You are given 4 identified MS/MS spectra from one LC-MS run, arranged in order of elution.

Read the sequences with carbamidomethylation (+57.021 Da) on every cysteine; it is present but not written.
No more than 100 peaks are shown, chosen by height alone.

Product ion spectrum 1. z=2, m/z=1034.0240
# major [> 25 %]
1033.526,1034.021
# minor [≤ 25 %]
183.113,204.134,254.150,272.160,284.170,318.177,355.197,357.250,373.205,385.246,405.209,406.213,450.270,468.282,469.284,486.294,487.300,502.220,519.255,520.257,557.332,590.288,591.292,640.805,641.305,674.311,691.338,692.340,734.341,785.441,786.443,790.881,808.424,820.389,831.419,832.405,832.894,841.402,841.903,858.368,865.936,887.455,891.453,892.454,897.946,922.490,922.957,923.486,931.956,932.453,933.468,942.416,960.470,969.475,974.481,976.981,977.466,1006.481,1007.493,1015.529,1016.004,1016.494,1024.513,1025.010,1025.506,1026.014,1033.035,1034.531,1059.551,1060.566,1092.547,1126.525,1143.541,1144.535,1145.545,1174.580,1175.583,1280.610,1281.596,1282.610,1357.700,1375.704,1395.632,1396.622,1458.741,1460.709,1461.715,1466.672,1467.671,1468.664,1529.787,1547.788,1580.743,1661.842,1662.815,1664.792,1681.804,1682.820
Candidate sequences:
1. ISAITLADHHDSITANSNGK at M+2 (prob. 0.99)
Mods: none
Monoisotopic mass: 2064.0236 Da
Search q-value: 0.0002
Taxon: Psylliodes chrysocephalus
Peak identities: y2+ (204.134), y3+ (318.177), y4+ (405.209), y5+ (519.255), y6+ (590.288), y7+ (691.338), y9+ (891.453), y10+ (1006.481), y11+ (1143.541), y12+ (1280.610), y12++ (640.805), y13+ (1395.632), y14+ (1466.672), b3+ (272.160), b4+ (385.246), b5+ (486.294), b8+ (785.441), b9+ (922.490), b10+ (1059.551), b11+ (1174.580), y5-NH3+ (502.220), y7-NH3+ (674.311), y11-NH3+ (1126.525), b2-H2O+ (183.113), b3-H2O+ (254.150), b5-H2O+ (468.282), b17-NH3++ (865.936), b18-NH3++ (922.957), a4+ (357.250), prec-NH3++ (1024.513), y4+ isotope (406.213), b5-H2O+ isotope (469.284), b5+ isotope (487.300), y5+ isotope (520.257), y6+ isotope (591.292), y12++ isotope (641.305), y7+ isotope (692.340), b8+ isotope (786.443), y9+ isotope (892.454), b9+ isotope (923.486), y10+ isotope (1007.493), prec-NH3++ isotope (1025.010), prec-NH3++ 2nd isotope (1025.506), prec-NH3++ 3rd isotope (1026.014), y11+ isotope (1144.535), y11+ 2nd isotope (1145.545), b11+ isotope (1175.583), y14+ isotope (1467.671), y14+ 2nd isotope (1468.664)

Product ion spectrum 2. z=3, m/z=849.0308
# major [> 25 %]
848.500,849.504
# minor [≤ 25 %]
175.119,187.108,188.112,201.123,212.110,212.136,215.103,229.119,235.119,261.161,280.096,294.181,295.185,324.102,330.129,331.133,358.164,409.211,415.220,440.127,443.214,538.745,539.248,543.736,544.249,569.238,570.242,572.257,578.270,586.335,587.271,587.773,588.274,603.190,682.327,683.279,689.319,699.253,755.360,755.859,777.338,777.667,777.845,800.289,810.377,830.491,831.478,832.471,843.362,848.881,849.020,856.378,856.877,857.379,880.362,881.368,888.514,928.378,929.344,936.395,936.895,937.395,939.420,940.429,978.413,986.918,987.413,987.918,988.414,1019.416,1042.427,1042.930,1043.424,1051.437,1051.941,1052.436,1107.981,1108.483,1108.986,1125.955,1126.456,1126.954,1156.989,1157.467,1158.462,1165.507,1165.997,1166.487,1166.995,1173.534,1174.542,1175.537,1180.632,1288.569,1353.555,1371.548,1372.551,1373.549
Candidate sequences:
1. DVDLETCGTHQDPHEQICDFK at M+1 (prob. 0.99)
Mods: only the fixed ones
Monoisotopic mass: 2543.0693 Da
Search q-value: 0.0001
Taxon: Psylliodes chrysocephalus
Peak identities: y2+ (294.181), y3+ (409.211), y4+ (569.238), y5+ (682.327), y6+ (810.377), y7+ (939.420), y8++ (538.745), y9+ (1173.534), y9++ (587.271), y10+ (1288.569), y12++ (777.338), y14++ (856.378), y15++ (936.395), y16++ (986.918), y17++ (1051.437), y18++ (1107.981), y19++ (1165.507), b2+ (215.103), b3+ (330.129), b4+ (443.214), b5+ (572.257), b12+ (1371.548), b19++ (1125.955), y9-H2O++ (578.270), y16-NH3++ (978.413), y17-H2O++ (1042.427), y19-NH3++ (1156.989), a2+ (187.108), a4+ (415.220), internal DL-CO (201.123), internal DL (229.119), internal PH (235.119), a2+ isotope (188.112), y2+ isotope (295.185), b3+ isotope (331.133), y8++ isotope (539.248), y4+ isotope (570.242), y9++ isotope (587.773), y9++ 2nd isotope (588.274), y12++ isotope (777.845), y14++ isotope (856.877), y14++ 2nd isotope (857.379), y15++ isotope (936.895), y15++ 2nd isotope (937.395), y7+ isotope (940.429), y16++ isotope (987.413), y16++ 2nd isotope (987.918), y16++ 3rd isotope (988.414), y17-H2O++ isotope (1042.930), y17-H2O++ 2nd isotope (1043.424), y17++ isotope (1051.941), y17++ 2nd isotope (1052.436), y18++ isotope (1108.483), y18++ 2nd isotope (1108.986), b19++ isotope (1126.456), b19++ 2nd isotope (1126.954), y9+ isotope (1174.542), y9+ 2nd isotope (1175.537), b12+ isotope (1372.551), b12+ 2nd isotope (1373.549)

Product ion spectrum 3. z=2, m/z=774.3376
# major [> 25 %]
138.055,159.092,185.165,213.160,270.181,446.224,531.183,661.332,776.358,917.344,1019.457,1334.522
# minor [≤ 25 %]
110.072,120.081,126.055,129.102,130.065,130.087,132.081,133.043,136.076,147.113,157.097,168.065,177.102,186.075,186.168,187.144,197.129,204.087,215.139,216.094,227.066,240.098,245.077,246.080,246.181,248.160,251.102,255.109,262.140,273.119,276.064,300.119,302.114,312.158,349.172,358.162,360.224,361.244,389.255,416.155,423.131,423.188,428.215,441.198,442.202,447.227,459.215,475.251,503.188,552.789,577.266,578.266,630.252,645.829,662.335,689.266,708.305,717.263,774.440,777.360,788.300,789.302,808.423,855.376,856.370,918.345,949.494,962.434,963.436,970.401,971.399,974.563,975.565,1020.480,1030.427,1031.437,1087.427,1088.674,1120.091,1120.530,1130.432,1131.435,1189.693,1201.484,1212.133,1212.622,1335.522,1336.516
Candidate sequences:
1. VLGFCDFMMPSDK at M+1 (prob. 0.90)
Mods: only the fixed ones
Monoisotopic mass: 1545.6666 Da
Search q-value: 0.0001
Taxon: Psylliodes chrysocephalus
Peak identities: y1+ (147.113), y2+ (262.140), y3+ (349.172), y4+ (446.224), y5+ (577.266), y6+ (708.305), y7+ (855.376), y9+ (1130.432), y11+ (1334.522), b2+ (213.160), b3+ (270.181), y1-H2O+ (129.102), y1-NH3+ (130.087), y4-H2O+ (428.215), y10-H2O++ (630.252), a2+ (185.165), internal PSD (300.119), internal FCD (423.131), immonium F (120.081), immonium C(cam) (133.043), a2+ isotope (186.168), y4+ isotope (447.227), y5+ isotope (578.266), y9+ isotope (1131.435), y11+ isotope (1335.522), y11+ 2nd isotope (1336.516)

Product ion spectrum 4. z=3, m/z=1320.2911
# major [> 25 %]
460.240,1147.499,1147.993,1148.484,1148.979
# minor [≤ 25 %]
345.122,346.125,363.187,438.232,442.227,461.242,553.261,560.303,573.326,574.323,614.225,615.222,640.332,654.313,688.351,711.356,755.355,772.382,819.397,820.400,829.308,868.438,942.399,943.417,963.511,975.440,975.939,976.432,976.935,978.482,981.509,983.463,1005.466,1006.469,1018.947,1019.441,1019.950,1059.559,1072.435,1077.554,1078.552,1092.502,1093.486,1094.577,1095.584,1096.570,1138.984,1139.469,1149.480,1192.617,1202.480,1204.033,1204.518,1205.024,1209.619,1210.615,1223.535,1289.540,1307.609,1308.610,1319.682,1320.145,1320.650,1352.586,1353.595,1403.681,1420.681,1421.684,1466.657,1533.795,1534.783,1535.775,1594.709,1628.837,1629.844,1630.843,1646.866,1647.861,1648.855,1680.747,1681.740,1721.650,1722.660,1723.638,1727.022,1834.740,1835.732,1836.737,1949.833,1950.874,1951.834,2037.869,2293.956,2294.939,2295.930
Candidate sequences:
1. GPSPVDPNTIVDDLLIP[Oxidation]CSPGDSGAIEMSWMDIPSEK at M+3 (prob. 0.95)
Mods: oxidation on P17
Monoisotopic mass: 3954.8213 Da
Taxon: Psylliodes chrysocephalus
Peak identities: y3+ (363.187), y4+ (460.240), y5+ (573.326), y6+ (688.351), y7+ (819.397), y8+ (1005.466), y9+ (1092.502), y10+ (1223.535), y11+ (1352.586), y15+ (1680.747), y18+ (1949.833), y18++ (975.440), y19++ (1018.947), b5+ (438.232), b6+ (553.261), b10+ (978.482), b11+ (1077.554), b13+ (1307.609), b14+ (1420.681), b15+ (1533.795), b16+ (1646.866), y4-H2O+ (442.227), b11-H2O+ (1059.559), b14-NH3+ (1403.681), b16-H2O+ (1628.837), b16-NH3+ (1629.844), internal CSP (345.122), internal PNTIVD (640.332), internal CSP isotope (346.125), y4+ isotope (461.242), y7+ isotope (820.400), y18++ isotope (975.939), y8+ isotope (1006.469), y19++ isotope (1019.441), y19++ 2nd isotope (1019.950), b11+ isotope (1078.552), b13+ isotope (1308.610), y11+ isotope (1353.595), b14+ isotope (1421.684), b16-NH3+ isotope (1630.843), b16+ isotope (1647.861), b16+ 2nd isotope (1648.855), y15+ isotope (1681.740)

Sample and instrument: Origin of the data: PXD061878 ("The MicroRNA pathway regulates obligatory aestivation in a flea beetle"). Taxon: Psylliodes chrysocephalus. Sample conditions: material: whole body, adult females (pool of 4). The proteins were cleaved with trypsin. Instrument: Q Exactive (fragmentation by HCD).